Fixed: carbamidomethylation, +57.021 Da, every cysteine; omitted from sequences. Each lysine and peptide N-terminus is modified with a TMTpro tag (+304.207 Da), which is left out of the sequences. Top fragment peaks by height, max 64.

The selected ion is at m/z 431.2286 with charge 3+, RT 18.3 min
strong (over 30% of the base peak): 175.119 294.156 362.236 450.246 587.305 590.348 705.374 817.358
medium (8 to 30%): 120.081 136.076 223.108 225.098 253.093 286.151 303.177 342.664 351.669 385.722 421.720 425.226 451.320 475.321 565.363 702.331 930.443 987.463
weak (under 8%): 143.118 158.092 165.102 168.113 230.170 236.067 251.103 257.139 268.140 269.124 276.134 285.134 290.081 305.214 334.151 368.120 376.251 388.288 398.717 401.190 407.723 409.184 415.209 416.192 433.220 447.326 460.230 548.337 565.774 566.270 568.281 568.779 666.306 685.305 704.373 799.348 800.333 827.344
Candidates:
* GIDDHFQR - 0.99
Modified residues: only the fixed ones
Chemical formula: C50[13C]7H87N15[15N]2O17
Monoisotopic mass: 1290.6641 Da
Precursor error: -0.1 ppm
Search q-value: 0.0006
Identified fragments:
450.246: y3
705.374: b4
175.119: y1
587.305: y4
590.348: b3
294.156: y4++
362.236: b1
817.358: y6
303.177: y2
351.669: y5++
702.331: y5
253.093: DH internal
475.321: b2
120.081: immonium F
342.664: y5-H2O++
421.720: b5++
225.098: DH-CO internal
286.151: y2-NH3
425.226: parent-H2O+++
930.443: y7
799.348: y6-H2O
305.214: whole tag
447.326: a2
158.092: y1-NH3
433.220: y3-NH3
409.184: y6++
285.134: HF internal
276.134: FQ internal
800.333: y6-NH3
368.120: DDH internal
257.139: HF-CO internal
685.305: y5-NH3

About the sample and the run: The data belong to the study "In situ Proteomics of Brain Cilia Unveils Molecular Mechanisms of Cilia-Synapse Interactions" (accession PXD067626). Source organism: Mus musculus. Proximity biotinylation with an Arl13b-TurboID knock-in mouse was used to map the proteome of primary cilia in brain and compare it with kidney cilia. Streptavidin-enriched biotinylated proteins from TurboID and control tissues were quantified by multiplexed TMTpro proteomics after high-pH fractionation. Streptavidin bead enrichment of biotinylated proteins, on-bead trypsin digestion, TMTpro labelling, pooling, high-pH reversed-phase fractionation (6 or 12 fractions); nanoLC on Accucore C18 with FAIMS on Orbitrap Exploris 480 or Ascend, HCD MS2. Digestion was done with trypsin. Fragment ions were generated by HCD.